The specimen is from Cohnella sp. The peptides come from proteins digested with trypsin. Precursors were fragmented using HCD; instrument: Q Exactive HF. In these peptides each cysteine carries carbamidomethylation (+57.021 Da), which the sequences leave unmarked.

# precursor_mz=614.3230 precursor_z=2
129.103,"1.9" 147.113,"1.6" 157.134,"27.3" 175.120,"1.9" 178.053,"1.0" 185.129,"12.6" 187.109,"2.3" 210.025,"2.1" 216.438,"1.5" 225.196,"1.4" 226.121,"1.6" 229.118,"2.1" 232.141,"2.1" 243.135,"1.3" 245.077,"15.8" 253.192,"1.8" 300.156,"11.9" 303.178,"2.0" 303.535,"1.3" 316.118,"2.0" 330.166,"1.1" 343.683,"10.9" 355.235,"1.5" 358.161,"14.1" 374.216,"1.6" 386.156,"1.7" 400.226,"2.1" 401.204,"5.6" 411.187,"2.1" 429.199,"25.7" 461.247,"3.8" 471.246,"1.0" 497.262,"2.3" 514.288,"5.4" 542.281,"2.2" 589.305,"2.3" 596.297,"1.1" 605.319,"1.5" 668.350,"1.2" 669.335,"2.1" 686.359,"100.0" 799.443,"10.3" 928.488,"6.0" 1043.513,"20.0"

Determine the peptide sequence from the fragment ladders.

Precursor (2+) at m/z 614.3230: neutral mass 1226.631 Da.

Reading the y ions from the C-terminus, with water plus a proton (19.018) as the start:
y1 175.120: +156.102 = R
y2 232.141: +57.021 = G
y3 303.178: +71.037 = A
y4 374.216: +71.038 = A
y5 461.247: +87.031 = S
y6 589.305: +128.058 = Q
y7 686.359: +97.054 = P
y8 799.443: +113.084 = L/I
y9 928.488: +129.045 = E
y10 1043.513: +115.025 = D
MH+ - last y ion: 184.13 = a gap that fits A + L/I (order open)

The b series is read from the N-terminus and starts from a proton (1.007):
b2 185.129: +184.122 = a gap that fits A + L/I (order open)
b3 300.156: +115.027 = D
b4 429.199: +129.043 = E
b5 542.281: +113.082 = L/I

What the steps support is [184.122]DELPQSAAGR; they leave the rest open. Read L as L or I.

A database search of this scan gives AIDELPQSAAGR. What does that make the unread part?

The gap of 184.122 is AI, calculated 184.121.
The whole peptide comes to 1226.626 Da, against 1226.631 measured.

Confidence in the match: 0.99
Identified fragments:
157.134: a2
175.120: y1
185.129: b2
226.121: int PQ
229.118: int ID
232.141: y2
243.135: int EL
245.077: int DE
300.156: b3
303.178: y3
343.683: y7²⁺
358.161: int IDE
374.216: y4
400.226: y8²⁺
401.204: a4
411.187: b4-H2O
429.199: b4
461.247: y5
471.246: int IDEL
514.288: a5
542.281: b5
589.305: y6
605.319: p-H2O²⁺
668.350: y7-H2O
669.335: y7-NH3
686.359: y7
799.443: y8
928.488: y9
1043.513: y10